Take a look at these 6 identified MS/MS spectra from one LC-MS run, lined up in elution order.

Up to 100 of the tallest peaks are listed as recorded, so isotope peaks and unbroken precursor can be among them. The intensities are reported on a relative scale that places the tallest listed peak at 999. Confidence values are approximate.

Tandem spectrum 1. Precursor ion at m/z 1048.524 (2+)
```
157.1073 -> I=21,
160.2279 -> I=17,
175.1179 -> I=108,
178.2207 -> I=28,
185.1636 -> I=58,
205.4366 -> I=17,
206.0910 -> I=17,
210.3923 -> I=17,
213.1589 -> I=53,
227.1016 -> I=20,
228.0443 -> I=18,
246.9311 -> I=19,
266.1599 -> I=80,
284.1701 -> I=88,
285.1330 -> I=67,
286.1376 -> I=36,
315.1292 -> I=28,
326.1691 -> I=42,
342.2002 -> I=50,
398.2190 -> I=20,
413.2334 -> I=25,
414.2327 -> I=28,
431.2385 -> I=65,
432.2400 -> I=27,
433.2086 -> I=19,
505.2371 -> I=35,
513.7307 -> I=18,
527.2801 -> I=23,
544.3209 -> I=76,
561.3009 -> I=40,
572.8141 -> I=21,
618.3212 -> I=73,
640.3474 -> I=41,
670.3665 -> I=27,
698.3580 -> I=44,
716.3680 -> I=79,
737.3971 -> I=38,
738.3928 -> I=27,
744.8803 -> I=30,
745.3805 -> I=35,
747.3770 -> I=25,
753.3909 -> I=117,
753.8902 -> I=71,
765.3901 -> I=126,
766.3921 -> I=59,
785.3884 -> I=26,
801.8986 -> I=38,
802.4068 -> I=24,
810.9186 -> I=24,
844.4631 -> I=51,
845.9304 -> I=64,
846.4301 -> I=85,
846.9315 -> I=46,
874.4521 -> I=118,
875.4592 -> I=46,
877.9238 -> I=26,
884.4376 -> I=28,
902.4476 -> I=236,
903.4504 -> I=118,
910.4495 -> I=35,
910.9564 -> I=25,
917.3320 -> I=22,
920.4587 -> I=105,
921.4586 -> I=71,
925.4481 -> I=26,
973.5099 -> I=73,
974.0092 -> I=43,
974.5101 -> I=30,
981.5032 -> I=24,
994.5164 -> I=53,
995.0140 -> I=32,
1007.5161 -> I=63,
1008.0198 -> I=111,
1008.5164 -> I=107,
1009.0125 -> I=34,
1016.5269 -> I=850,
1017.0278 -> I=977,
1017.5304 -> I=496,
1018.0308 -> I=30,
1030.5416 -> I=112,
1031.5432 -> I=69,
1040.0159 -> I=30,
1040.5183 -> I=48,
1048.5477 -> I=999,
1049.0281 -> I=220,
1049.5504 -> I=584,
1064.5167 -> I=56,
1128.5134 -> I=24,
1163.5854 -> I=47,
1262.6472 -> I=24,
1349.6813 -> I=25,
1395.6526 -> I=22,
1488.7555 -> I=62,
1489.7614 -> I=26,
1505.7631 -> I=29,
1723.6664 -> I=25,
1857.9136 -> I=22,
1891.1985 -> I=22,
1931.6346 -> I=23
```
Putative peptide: IVEANPEVVSHNM(+15.99)ETVRR
P(correct): 90%
Chemical formula: C87H146N28O30S | Explained intensity: 39% | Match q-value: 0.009 | Taxon: Flavobacterium johnsoniae
Fragment annotation:
y1-H2O: 157.1073
y1: 175.1179
a2: 185.1636
b2: 213.1589
b3: 342.2002
b4: 413.2334
b5: 527.2801
y13-CH4SO++: 753.3909
y13-CH4SO++ isotope: 753.8902
y13++: 785.3884
y15-CH4SO++: 845.9304
y15-CH4SO++ isotope: 846.4301
y15-CH4SO++ 2nd isotope: 846.9315
y15++: 877.9238
y8-CH4SO: 994.5164
parent-CH4SO++: 1016.5269
parent-CH4SO++ isotope: 1017.0278
parent-CH4SO++ 2nd isotope: 1017.5304
parent-CH4SO++ 3rd isotope: 1018.0308
parent-NH3++: 1040.0159
parent-NH3++ isotope: 1040.5183
y9-NH3: 1128.5134
y13-CH4SO: 1505.7631

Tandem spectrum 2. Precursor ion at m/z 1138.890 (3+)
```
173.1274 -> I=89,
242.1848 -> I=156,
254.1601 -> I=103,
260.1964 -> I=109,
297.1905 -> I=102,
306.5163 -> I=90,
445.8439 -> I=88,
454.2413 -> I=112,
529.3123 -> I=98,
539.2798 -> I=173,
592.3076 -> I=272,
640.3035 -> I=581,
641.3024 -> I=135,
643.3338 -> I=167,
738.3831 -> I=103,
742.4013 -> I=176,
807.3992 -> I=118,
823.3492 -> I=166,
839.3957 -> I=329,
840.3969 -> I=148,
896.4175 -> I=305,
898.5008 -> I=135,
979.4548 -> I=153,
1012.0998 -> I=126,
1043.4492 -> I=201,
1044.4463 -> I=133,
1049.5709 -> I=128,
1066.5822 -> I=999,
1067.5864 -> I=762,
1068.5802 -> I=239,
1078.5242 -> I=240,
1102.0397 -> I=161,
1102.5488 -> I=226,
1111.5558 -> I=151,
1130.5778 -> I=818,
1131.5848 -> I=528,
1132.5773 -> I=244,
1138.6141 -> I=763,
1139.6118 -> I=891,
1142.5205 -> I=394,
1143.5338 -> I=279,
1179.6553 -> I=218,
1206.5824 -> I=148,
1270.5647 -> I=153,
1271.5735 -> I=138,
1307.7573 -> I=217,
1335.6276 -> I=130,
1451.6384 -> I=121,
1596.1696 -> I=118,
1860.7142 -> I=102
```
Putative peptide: RPAEADAQGM(+15.99)VQEDETVSIKIPAGVVDGM(+15.99)QLK
P(correct): 90%
Chemical formula: C143H240N40O52S2 | Explained intensity: 65% | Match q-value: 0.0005 | Taxon: Flavobacterium johnsoniae
Fragment annotation:
y2-H2O: 242.1848
b2: 254.1601
y2: 260.1964
b4: 454.2413
int(PAGVVD): 539.2798
y5: 592.3076
b6: 640.3035
b6 isotope: 641.3024
y6-CH4SO: 643.3338
y7-CH4SO: 742.4013
b8: 839.3957
b8 isotope: 840.3969
b9: 896.4175
y9-CH4SO: 898.5008
b10-CH4SO: 979.4548
b10: 1043.4492
b10 isotope: 1044.4463
y11-CH4SO: 1066.5822
y11-CH4SO isotope: 1067.5864
b11-CH4SO: 1078.5242
y11: 1130.5778
y11 isotope: 1131.5848
b11: 1142.5205
b11 isotope: 1143.5338
b12-CH4SO: 1206.5824
b12: 1270.5647
b12 isotope: 1271.5735
y13-CH4SO: 1307.7573
b13-CH4SO: 1335.6276

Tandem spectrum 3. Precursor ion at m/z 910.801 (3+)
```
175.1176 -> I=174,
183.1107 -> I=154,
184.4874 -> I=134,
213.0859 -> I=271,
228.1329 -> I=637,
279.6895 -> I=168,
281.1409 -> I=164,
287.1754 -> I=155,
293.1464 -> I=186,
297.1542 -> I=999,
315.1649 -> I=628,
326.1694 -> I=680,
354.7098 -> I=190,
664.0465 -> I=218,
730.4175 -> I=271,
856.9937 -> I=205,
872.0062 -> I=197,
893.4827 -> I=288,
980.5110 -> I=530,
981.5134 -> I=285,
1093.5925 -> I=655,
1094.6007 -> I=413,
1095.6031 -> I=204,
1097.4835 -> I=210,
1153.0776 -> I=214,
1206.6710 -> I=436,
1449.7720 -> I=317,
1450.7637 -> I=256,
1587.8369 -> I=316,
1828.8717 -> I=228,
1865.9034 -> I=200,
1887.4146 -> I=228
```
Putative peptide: INSIPDLIYDHNEILSYSIQNLR
P(correct): 90%
Chemical formula: C122H192N32O39 | Explained intensity: 69% | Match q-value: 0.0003 | Taxon: Flavobacterium johnsoniae
Fragment annotation:
y1: 175.1176
int(PD): 213.0859
b2: 228.1329
b3-H2O: 297.1542
b3: 315.1649
int(IPD): 326.1694
y6: 730.4175
y7: 893.4827
y8: 980.5110
y8 isotope: 981.5134
y9: 1093.5925
y9 isotope: 1094.6007
y9 2nd isotope: 1095.6031
y10: 1206.6710
y12: 1449.7720
y12 isotope: 1450.7637

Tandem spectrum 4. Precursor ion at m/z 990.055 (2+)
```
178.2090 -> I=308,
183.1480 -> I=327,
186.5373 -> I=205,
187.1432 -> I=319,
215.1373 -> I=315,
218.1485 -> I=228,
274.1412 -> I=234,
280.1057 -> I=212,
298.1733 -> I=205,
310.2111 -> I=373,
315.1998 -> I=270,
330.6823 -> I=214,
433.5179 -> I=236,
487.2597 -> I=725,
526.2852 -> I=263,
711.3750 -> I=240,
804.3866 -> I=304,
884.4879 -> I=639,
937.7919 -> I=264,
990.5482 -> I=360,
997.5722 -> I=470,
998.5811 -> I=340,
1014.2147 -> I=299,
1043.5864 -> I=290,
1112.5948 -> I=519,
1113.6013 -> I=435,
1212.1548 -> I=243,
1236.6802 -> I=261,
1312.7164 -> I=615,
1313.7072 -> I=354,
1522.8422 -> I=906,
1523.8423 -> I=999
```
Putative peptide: LTIEPLSLDIGVQLPTNR
P(correct): 90%
Chemical formula: C88H151N23O28 | Explained intensity: 62% | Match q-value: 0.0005 | Taxon: Flavobacterium johnsoniae
Fragment annotation:
a2: 187.1432
b2: 215.1373
int(PLS): 298.1733
b3-H2O: 310.2111
y4: 487.2597
int(PLSLD): 526.2852
y6-NH3: 711.3750
y8: 884.4879
y9: 997.5722
y9 isotope: 998.5811
y10: 1112.5948
y10 isotope: 1113.6013
y12: 1312.7164
y14: 1522.8422
y14 isotope: 1523.8423

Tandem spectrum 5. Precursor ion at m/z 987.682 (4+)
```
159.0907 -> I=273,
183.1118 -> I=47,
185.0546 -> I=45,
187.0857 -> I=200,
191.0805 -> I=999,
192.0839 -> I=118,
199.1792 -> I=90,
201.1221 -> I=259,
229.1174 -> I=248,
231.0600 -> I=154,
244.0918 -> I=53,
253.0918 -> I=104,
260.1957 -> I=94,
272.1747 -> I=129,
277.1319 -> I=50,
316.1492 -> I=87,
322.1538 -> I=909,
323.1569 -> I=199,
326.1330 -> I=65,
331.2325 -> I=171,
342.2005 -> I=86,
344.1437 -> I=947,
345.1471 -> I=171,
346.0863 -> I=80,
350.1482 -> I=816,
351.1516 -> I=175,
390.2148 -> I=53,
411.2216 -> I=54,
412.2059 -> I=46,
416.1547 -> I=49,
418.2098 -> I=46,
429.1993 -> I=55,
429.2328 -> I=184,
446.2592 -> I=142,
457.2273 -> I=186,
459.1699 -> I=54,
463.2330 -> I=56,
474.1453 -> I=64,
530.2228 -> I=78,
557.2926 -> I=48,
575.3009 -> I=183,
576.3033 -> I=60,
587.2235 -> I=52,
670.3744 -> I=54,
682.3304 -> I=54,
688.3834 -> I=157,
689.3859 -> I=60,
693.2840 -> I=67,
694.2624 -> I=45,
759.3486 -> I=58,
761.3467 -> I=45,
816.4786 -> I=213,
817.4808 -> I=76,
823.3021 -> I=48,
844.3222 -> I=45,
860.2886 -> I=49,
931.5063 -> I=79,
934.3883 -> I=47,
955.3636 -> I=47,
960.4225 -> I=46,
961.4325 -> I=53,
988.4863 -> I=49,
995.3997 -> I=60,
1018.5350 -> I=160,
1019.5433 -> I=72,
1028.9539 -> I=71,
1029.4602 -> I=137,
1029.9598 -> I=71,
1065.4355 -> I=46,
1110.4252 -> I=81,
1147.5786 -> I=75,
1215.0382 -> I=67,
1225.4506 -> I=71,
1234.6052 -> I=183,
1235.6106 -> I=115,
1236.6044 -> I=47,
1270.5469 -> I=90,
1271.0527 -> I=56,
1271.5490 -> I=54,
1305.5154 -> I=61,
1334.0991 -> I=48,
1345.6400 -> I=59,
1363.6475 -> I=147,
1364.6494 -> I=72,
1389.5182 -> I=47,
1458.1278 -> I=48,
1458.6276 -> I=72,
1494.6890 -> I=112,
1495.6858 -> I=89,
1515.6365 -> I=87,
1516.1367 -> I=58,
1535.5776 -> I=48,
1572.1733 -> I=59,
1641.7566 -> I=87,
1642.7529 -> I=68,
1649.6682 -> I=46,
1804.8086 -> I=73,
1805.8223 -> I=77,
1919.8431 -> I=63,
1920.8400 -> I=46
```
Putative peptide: YWLDDILDDDQQEEIHDYFMESESDKIEDALK
P(correct): 99%
Chemical formula: C173H251N39O65S | Explained intensity: 70% | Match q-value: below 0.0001 | Taxon: Flavobacterium johnsoniae
Fragment annotation:
Imm-W: 159.0907
int(LD-CO): 201.1221
int(LD): 229.1174
int(DD): 231.0600
int(DQ): 244.0918
int(HD): 253.0918
y2: 260.1957
a2: 322.1538
a2 isotope: 323.1569
y3: 331.2325
int(DIL): 342.2005
int(LDD): 344.1437
int(LDD) isotope: 345.1471
int(DDD): 346.0863
b2: 350.1482
b2 isotope: 351.1516
y11+++: 412.2059
int(HDY): 416.1547
y4-NH3: 429.2328
y4: 446.2592
int(LDDI): 457.2273
int(LDDD): 459.1699
b3: 463.2330
int(DDDQ): 474.1453
int(WLDD): 530.2228
y5-H2O: 557.2926
y5: 575.3009
y5 isotope: 576.3033
y6-H2O: 670.3744
y12++: 682.3304
y6: 688.3834
y6 isotope: 689.3859
b5: 693.2840
y7: 816.4786
y7 isotope: 817.4808
y8: 931.5063
y16++: 960.4225
y9: 1018.5350
y9 isotope: 1019.5433
y17++: 1028.9539
y17++ isotope: 1029.4602
y17++ 2nd isotope: 1029.9598
y10: 1147.5786
y11: 1234.6052
y11 isotope: 1235.6106
y11 2nd isotope: 1236.6044
y22-NH3++: 1334.0991
y12-H2O: 1345.6400
y12: 1363.6475
y12 isotope: 1364.6494
y13: 1494.6890
y13 isotope: 1495.6858
y14: 1641.7566
y14 isotope: 1642.7529
y15: 1804.8086
y15 isotope: 1805.8223
y16: 1919.8431
y16 isotope: 1920.8400

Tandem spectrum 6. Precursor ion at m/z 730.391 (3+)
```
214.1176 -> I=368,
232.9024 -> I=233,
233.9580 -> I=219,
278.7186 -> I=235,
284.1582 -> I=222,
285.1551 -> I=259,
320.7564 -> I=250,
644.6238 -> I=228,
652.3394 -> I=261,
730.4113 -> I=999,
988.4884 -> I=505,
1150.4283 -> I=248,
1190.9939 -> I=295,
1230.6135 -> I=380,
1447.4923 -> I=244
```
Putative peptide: VNAFISTIIEIAQHYNLSR
P(correct): 90%
Chemical formula: C99H157N27O29 | Explained intensity: 36% | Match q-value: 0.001 | Taxon: Flavobacterium johnsoniae
Fragment annotation:
b2: 214.1176
b3: 285.1551
y5: 652.3394
y8: 988.4884
y10: 1230.6135

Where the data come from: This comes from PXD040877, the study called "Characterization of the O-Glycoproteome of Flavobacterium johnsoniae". The sample derives from Flavobacterium johnsoniae UW101. The sample: strain: UW101; material: soluble fraction; extract: SDS-PAGE gel bands, trypsin digest. The digestion used trypsin. Tandem mass spectra were obtained on Orbitrap Fusion Lumos.